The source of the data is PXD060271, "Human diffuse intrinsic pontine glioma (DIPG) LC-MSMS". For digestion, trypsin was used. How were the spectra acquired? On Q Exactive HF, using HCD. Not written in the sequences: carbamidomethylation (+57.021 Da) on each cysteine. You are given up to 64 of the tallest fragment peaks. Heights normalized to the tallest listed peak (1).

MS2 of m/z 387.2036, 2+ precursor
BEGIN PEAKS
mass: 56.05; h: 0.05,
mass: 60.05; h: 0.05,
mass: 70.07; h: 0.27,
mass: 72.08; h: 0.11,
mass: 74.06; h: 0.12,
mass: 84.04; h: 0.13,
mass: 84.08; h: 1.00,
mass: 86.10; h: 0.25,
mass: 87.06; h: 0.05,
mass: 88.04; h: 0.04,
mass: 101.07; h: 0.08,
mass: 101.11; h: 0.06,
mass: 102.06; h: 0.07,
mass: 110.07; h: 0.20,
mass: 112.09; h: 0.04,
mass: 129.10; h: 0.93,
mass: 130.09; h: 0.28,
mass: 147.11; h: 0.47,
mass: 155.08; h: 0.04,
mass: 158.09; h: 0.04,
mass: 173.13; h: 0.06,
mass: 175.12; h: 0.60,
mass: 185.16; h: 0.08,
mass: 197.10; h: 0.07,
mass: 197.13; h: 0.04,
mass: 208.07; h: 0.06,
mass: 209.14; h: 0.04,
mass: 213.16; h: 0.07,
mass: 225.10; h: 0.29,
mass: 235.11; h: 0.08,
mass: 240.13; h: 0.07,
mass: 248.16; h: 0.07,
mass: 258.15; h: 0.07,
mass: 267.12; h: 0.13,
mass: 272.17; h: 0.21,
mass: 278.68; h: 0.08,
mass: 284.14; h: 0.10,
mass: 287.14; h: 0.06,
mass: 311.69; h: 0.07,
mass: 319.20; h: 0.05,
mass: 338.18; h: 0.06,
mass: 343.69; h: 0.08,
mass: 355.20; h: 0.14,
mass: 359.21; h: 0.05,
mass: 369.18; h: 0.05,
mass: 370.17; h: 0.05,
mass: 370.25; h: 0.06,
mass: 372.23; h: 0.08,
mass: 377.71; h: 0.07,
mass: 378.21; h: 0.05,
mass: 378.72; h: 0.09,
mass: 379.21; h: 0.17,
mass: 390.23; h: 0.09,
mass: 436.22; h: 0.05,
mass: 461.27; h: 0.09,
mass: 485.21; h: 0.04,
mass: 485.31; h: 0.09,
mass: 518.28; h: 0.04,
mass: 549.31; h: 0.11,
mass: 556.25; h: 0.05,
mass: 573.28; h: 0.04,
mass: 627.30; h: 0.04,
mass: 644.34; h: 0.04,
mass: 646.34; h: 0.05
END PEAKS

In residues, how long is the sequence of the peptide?
7 residues.

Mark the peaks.
84.08: imm K-NH3; 129.10: y1-H2O+; 147.11: y1+; 225.10: b2+; 130.09: y1-NH3+; 86.10: imm L/I; 110.07: imm H; 355.20: prec-CH4SO++; 549.31: y5+; 485.31: y5-CH4SO+; 343.69: y6++; 372.23: y4-CH4SO+; 311.69: y6-CH4SO++; 197.10: a2+; 101.11: imm K; 338.18: b3+; 436.22: y4+; 556.25: b5+; 60.05: a1+; 627.30: b6+; 485.21: b4+

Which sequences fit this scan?
SHIM(+15.99)AAK
Chance of being right: 98%

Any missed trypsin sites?
No missed sites.

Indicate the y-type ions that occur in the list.
y1, y4, y5 and y6.

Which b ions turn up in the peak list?
b2, b3, b4, b5 and b6.

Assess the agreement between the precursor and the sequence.
The calculated m/z is 387.2024, so the error is +3.2 ppm.